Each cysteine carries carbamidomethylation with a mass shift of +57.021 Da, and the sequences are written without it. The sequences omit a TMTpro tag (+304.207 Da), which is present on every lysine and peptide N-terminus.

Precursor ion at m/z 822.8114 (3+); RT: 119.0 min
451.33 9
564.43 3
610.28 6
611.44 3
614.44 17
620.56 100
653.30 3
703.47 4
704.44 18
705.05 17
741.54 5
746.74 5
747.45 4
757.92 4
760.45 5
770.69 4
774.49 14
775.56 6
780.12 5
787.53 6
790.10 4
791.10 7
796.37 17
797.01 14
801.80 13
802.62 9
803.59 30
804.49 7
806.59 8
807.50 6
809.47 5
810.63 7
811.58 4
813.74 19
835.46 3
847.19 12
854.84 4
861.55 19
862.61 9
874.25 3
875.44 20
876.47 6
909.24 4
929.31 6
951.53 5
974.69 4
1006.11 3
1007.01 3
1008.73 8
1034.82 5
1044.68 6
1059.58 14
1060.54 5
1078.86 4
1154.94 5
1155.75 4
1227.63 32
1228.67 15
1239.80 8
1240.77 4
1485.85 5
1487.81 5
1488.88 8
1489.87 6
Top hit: M[Oxidation]ASPPAPSPAPPAISPIIK
Probability correct: 99%
Modifications: oxidation on M1
Molecular formula: C101[13C]14H190N22[15N]4O30S
Mass error: -3.6 ppm
Intensity explained: 61%
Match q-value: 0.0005
Peak labels: y1 451.33, y2 564.43, b3 610.28, b10 2+ 614.44, y9 2+ 620.56, y11 2+ 704.44, y4 774.49, y4 isotope 775.56, y13 2+ 796.37, b14 2+ 803.59, b15 2+ 847.19, y5 861.55, y5 isotope 862.61, b6 875.44, b6 isotope 876.47, y16 2+ 929.31, y6 974.69, b18 2+ 1008.73, b8 1059.58, b8 isotope 1060.54, b10 1227.63, b10 isotope 1228.67, y9 1239.80, y9 isotope 1240.77

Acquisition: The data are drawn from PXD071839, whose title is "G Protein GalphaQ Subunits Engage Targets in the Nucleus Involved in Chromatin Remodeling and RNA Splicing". The sample analysed here came from Homo sapiens. Protease for the digest: trypsin. Instrument = Orbitrap Fusion; fragmentation = CID. Expect fragment mass errors of up to 0.5 m/z.